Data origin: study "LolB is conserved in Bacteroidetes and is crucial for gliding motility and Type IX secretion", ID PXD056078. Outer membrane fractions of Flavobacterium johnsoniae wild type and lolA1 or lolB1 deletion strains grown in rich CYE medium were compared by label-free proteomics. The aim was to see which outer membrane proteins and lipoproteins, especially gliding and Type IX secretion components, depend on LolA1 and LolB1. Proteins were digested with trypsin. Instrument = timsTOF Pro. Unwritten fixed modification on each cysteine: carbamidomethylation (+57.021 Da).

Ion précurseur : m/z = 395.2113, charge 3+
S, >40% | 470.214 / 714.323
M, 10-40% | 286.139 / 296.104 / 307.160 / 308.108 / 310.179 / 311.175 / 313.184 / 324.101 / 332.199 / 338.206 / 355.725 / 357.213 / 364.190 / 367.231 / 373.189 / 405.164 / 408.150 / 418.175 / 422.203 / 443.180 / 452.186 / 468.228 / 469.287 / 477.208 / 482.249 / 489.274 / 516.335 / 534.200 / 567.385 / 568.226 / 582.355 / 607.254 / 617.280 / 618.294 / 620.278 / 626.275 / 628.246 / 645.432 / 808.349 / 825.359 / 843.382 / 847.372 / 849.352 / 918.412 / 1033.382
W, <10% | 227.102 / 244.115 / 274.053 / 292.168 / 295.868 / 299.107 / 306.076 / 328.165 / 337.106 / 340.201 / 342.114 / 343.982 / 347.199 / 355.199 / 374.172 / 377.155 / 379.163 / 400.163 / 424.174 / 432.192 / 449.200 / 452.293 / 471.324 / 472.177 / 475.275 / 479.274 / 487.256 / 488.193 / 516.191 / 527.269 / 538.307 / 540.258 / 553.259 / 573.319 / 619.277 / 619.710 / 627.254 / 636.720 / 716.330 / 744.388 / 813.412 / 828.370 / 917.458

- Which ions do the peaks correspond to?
  292.168 y2-H2O
310.179 y2
355.199 KEP internal
374.172 EPF internal
405.164 PFC internal
452.293 b4-H2O
470.214 y3
527.269 y8-NH3++
568.226 PFCY internal
617.280 y4
714.323 y5
825.359 y6-H2O
843.382 y6

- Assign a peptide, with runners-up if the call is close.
  LVKEPFCYK (99%)

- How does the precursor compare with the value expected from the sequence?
  Taking 395.2108 as the calculated m/z, the error equals +1.1 ppm.

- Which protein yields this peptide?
  L-threonylcarbamoyladenylate synthase (SAMN05444388_105257, A0A1M5P792), residues 113 to 121.

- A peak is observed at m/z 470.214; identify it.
  The ion y3 accounts for m/z 470.214: the last 3 residues (CYK), charge 1+.